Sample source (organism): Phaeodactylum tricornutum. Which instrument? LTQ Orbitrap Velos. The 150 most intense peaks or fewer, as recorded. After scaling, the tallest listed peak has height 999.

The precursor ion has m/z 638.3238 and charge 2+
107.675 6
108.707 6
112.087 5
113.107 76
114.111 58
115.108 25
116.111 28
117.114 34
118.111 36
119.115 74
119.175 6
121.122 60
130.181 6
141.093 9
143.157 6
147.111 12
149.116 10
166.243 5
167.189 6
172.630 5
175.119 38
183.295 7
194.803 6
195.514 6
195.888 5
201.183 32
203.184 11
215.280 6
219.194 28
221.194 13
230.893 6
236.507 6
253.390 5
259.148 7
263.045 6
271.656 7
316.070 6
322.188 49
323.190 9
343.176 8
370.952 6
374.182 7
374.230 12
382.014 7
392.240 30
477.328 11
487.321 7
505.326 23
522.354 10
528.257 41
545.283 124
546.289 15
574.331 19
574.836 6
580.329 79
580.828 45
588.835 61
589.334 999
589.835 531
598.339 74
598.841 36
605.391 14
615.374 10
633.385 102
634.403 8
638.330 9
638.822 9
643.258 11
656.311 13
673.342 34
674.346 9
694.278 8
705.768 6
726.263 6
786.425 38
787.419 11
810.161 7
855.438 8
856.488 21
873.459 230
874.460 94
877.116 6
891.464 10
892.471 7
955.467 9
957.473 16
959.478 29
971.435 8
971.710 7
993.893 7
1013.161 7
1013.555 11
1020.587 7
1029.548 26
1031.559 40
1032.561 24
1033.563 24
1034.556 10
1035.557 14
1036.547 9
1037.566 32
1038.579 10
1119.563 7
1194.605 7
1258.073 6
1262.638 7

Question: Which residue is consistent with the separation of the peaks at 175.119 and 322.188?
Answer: The residue matching the gap of 147.069 is phenylalanine (F), residue mass 147.068.

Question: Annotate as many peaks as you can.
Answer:
- y1 +R, 175.12
- y2 +F, 322.19
- y5 +PGS[Phospho], 643.26
- b1 +[iTRAQ8plex]-S, 392.24
- b2 +L, 505.33
- b3 +Q, 633.39
- y5-H3PO4, 545.28
- y6-H3PO4, 673.34
- y7-H3PO4, 786.43
- b2-H2O, 487.32
- b3-H2O, 615.37
- b6-H3PO4, 856.49
- a2, 477.33
- a3, 605.39
- parent-H3PO4++, 589.33
- parent++, 638.33
- imm. R-NH3, 112.09
- tag reporter, 113.11
- tag reporter, 114.11
- tag reporter, 115.11
- tag reporter, 116.11
- tag reporter, 117.11
- tag reporter, 118.11
- tag reporter, 119.12
- tag reporter, 121.12
- y2 iso1, 323.19
- y5-H3PO4 iso1, 546.29
- parent-H3PO4++ iso1, 589.84
- parent++ iso1, 638.82
- y6-H3PO4 iso1, 674.35
- y7-H3PO4 iso1, 787.42

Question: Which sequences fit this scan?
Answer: [iTRAQ8plex]-SLQPGS[Phospho]FR, probability 99%

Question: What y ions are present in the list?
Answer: y1, y2 and y5.